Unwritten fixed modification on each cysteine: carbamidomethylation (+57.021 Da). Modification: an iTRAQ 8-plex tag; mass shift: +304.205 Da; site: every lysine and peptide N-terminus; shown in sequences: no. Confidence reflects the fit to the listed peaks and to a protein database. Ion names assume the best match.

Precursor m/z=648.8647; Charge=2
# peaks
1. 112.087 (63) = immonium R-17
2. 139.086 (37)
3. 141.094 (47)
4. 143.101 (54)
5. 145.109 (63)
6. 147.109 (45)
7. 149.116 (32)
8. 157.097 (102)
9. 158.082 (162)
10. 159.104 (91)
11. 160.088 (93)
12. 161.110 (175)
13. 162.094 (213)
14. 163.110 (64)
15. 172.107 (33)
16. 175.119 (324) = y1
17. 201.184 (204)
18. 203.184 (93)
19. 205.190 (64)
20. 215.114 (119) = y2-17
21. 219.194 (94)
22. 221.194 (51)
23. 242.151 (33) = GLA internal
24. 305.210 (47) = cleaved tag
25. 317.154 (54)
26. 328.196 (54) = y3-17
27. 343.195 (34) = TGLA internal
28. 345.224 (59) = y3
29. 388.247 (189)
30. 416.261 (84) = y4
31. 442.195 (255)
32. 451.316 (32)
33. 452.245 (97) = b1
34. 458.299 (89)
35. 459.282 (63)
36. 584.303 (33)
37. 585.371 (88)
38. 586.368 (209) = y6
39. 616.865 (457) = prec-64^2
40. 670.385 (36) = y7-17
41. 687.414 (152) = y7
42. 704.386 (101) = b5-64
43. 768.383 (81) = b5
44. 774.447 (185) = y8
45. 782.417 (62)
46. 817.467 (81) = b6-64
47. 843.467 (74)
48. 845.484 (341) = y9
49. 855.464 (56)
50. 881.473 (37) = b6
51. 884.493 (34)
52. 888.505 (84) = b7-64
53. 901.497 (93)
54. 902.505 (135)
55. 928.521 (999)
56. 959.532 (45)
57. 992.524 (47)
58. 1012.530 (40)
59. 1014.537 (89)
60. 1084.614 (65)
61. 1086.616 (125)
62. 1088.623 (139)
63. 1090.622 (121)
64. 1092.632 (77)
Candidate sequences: {"M(ox)ASTGLAIGR": 0.99}
Modifications: oxidation on M1
Molecular formula: C47[13C]7H97N16[15N]O17S
Error: -2.0 ppm
Intensity explained: 36%
Bonds covered: 8 of 9
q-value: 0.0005
Protein: TGS domain-containing protein (PTTT1_LOCUS45066, A0A8J9X7U3)
Position in protein: 71-80
Species: Phaeodactylum tricornutum
Observed mass: 1295.715 Da

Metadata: In terms of species, the sample is from Phaeodactylum tricornutum. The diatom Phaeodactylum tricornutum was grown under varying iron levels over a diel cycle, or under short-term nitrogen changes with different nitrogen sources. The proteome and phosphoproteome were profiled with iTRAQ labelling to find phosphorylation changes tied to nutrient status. The sample: material: cells. The proteins underwent trypsin digestion. What were the spectra measured on? LTQ Orbitrap Velos.